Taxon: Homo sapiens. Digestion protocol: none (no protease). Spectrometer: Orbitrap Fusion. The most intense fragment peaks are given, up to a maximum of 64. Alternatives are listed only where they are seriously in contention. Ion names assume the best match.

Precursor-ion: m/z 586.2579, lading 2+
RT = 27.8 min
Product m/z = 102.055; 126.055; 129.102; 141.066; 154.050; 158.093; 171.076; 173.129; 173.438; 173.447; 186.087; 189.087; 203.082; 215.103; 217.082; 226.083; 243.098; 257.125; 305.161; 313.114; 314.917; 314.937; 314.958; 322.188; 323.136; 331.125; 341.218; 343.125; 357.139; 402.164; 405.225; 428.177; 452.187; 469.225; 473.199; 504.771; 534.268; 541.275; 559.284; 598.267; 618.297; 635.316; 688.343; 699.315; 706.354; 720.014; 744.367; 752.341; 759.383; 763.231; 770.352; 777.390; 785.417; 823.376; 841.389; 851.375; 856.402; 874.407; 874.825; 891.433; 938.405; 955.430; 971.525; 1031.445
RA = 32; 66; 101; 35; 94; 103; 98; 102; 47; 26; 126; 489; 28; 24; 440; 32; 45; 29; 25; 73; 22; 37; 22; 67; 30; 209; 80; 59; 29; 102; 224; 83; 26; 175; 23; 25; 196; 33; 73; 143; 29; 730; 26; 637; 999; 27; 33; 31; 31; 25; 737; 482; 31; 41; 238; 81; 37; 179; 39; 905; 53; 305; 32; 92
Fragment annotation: {"imm E": 102.06, "a2": 189.09, "b2": 217.08, "int(NAA)": 257.13, "y2-NH3": 305.16, "b3-H2O": 313.11, "y2": 322.19, "b3": 331.13, "b4": 402.16, "y3-CH4SO": 405.23, "y3": 469.23, "b5": 473.20, "y4-CH4SO": 534.27, "y4": 598.27, "y5-CH4SO": 635.32, "y5": 699.32, "y6-CH4SO": 706.35, "y6-H2O": 752.34, "y6": 770.35, "y7-CH4SO": 777.39, "y7-H2O": 823.38, "y7": 841.39, "y8-CH4SO": 891.43, "y8-NH3": 938.41, "y8": 955.43}
Top hit: SENAATEM(+15.99)RF
How sure: very high, 99%
Runners-up: -
Modifications: oxidation on M8; Calculated monoisotopic mass: 1170.4975 Da; Precursor mass error: +3.2 ppm; Matched intensity: 78%; Taxon: Homo sapiens; Neutral mass: 1170.501 Da; Order taken from the database: S1-E2, R9-F10